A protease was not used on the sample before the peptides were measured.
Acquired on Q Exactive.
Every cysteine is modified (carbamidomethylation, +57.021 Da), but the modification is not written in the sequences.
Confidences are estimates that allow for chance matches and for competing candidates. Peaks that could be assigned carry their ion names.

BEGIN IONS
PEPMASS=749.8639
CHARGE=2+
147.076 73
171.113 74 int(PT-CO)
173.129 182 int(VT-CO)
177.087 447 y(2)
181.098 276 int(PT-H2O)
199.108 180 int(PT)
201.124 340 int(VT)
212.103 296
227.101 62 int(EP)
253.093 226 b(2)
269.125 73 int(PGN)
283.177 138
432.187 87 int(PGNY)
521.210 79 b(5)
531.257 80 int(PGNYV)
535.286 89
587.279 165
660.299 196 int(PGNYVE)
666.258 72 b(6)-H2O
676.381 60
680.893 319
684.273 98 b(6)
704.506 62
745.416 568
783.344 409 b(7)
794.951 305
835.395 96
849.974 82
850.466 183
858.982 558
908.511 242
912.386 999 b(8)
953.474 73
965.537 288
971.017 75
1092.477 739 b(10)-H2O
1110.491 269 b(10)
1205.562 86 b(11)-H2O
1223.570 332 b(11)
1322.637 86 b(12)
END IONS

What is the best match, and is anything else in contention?
* DHPGNYVEPTIVTG (99%)